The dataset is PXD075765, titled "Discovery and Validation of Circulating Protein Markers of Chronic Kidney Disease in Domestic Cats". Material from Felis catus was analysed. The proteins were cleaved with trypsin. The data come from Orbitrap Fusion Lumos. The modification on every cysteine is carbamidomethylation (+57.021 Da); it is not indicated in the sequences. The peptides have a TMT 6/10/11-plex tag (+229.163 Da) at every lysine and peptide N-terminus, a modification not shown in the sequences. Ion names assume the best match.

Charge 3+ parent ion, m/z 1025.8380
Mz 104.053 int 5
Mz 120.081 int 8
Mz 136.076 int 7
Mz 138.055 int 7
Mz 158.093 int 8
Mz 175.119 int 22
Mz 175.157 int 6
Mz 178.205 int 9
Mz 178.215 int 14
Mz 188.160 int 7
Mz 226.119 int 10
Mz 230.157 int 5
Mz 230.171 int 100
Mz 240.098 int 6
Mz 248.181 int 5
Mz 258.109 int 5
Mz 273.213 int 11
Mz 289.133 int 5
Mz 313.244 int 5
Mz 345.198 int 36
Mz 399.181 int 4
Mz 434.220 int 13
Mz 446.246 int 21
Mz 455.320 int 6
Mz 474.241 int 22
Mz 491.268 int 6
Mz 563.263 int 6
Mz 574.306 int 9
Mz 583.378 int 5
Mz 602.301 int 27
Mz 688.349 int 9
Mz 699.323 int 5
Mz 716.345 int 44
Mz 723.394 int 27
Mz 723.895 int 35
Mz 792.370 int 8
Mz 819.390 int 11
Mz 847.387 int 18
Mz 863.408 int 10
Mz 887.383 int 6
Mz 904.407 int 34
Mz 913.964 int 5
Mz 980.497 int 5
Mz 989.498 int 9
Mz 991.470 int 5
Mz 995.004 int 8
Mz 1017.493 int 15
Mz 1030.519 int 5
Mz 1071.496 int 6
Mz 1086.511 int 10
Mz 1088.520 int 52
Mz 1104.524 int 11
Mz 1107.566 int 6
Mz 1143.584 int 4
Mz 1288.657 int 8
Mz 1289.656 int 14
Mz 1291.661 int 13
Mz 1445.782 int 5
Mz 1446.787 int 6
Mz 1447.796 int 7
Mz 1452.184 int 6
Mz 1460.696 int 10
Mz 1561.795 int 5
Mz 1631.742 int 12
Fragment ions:
y_1 +R: 175.119
y_3 +QM: 434.220
y_4 +E: 563.263
y_6 +TQ: 792.370
y_7 +A: 863.408
y_8 +Q: 991.470
y_9 +P: 1088.520
y_10 +K: 1445.782
y_10^2: 723.394
b_1 +D: 345.198
b_2 +E: 474.241
b_3 +Q: 602.301
b_4 +N: 716.345
b_5 +M: 847.387
b_6 +G: 904.407
b_7 +L: 1017.493
b_8 +S: 1104.524
y_1-17: 158.093
y_2-17: 289.133
y_9-17: 1071.496
b_4-17: 699.323
b_6-17: 887.383
b_8-18: 1086.511
a_2: 446.246
a_3: 574.306
a_4: 688.349
a_5: 819.390
a_7: 989.498
int(PQ): 226.119
int(EQ-18): 240.098
int(EQ): 258.109
int(KP): 455.320
int(KPQ): 583.378
imm. M: 104.053
imm. F: 120.081
imm. Y: 136.076
cleaved tag: 230.171
y_10^2+i: 723.895
y_10+i: 1446.787
y_10+2i: 1447.796
Peptide: DEQNMGLSFYTDKPQATQEQMR
Assignment confidence: 99%
Theoretical neutral mass: 3074.4843 Da
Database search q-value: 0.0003
Observed mass: 3074.492 Da